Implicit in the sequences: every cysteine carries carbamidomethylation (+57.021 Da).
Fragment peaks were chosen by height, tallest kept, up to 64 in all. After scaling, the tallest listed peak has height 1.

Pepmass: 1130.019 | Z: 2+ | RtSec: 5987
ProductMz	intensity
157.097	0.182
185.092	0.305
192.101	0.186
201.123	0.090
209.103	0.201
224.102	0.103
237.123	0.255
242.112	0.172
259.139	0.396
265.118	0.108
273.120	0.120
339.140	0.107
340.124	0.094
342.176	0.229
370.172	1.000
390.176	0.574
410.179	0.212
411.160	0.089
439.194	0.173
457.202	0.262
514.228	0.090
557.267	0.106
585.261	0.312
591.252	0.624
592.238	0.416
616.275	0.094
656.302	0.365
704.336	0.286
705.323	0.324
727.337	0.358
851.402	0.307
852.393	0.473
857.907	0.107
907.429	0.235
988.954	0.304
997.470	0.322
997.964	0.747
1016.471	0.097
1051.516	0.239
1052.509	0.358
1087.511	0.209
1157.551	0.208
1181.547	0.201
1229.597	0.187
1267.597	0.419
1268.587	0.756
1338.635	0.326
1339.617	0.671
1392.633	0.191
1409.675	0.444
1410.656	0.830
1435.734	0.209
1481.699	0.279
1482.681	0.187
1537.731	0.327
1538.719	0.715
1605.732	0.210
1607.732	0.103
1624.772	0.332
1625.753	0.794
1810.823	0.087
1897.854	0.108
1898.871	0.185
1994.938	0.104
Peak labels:
157.097: internal-PS-CO
185.092: internal-PS
201.123: internal-SL
209.103: internal-HA
224.102: internal-PSG-H2O
237.123: a2
242.112: internal-PSG
265.118: b2
273.120: internal-SGQ
340.124: internal-SN[Deamidated]H
370.172: internal-PSGQ
390.176: y3
457.202: internal-PSGQS
514.228: internal-PSGQSG
592.238: y5
616.275: b6-H2O
705.323: y6
852.393: y7
988.954: y20-H2O 2+
997.964: y20 2+
1052.509: y9
1181.547: y10
1268.587: y11
1339.617: y12
1392.633: y13-H2O
1410.656: y13
1481.699: y14
1538.719: y15
1607.732: y16-H2O
1625.753: y16
1810.823: y18
1897.854: y19
1898.871: y19 13C
1994.938: y20
Suggested sequence: YTPSGQSGAAASESLFISN[Deamidated]HAY (prob. 0.95)
Molecular formula: C99H143N25O36
Explained intensity: 59%
From protein: Fructose-bisphosphate aldolase A (Aldoa, P05064)
Observed mass: 2258.023 Da
Stretches of unproven order: Y1-T2, G5-Q6, S14-L15, S18-N19, H20-Y22

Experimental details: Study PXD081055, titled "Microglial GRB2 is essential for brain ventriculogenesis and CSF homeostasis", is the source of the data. The sample comes from Mus musculus. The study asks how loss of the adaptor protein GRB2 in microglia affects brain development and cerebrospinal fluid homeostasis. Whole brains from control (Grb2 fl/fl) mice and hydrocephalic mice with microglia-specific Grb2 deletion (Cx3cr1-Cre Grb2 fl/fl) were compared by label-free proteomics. Sample details: material: whole brain; genotype: microglia-specific Grb2 knockout (Cx3cr1-Cre Grb2 fl/fl); health: hydrocephalus. Digested with trypsin. The mass spectrometer used was Q Exactive Plus, with HCD as the fragmentation method.